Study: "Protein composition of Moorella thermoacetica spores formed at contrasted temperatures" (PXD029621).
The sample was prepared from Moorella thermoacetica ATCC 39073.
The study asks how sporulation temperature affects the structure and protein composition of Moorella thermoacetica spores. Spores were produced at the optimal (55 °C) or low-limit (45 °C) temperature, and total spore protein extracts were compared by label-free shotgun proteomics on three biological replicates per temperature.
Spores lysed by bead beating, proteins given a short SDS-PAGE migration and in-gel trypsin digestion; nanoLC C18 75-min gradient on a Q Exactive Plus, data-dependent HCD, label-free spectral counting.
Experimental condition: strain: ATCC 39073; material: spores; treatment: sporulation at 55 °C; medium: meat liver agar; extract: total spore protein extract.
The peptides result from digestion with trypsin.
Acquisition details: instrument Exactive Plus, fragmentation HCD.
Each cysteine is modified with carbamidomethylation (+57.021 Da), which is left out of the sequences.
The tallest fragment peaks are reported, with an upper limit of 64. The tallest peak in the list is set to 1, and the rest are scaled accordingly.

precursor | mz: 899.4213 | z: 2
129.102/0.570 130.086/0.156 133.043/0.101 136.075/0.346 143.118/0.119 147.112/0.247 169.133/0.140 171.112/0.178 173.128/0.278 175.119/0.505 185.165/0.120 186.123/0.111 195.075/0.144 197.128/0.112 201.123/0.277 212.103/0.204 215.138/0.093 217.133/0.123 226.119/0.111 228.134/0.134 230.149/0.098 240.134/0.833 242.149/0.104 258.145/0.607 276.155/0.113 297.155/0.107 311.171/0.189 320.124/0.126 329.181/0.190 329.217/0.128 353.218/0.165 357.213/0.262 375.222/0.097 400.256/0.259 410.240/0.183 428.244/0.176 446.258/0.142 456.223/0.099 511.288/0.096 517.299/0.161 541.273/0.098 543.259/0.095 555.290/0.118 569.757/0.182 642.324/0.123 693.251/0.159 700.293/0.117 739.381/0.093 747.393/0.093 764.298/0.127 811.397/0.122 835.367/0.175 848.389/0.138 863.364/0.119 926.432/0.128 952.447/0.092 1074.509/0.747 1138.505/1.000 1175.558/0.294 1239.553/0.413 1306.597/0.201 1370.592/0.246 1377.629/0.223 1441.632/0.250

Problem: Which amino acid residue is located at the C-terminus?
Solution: K (lysine).

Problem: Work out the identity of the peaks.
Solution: y1 147.112; y2 276.155; y3 375.222; y4 446.258; y5 517.299; y7 811.397; y8 926.432; y10 1138.505; y10 2+ 569.757; y11 1239.553; y12 1370.592; y13 1441.632; b3 258.145; b4 357.213; b5 428.244; y1-H2O 129.102; y1-NH3 130.086; y10-CH4SO 1074.509; y11-CH4SO 1175.558; y12-CH4SO 1306.597; y13-CH4SO 1377.629; b3-H2O 240.134; b5-H2O 410.240; b6-H2O 541.273; b7-H2O 642.324; b8-H2O 739.381; a3 230.149; a4 329.217; a5 400.256; int(VA-CO) 143.118; int(VA) 171.112; int(SI-CO) 173.128; int(SI) 201.123; int(AAV) 242.149; int(PDDM[+15.9949]FA) 693.251

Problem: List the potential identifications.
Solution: GSIVAMTPDDM[+15.9949]FAAVEK
Conf.: very strong, 99%
Runners-up: none close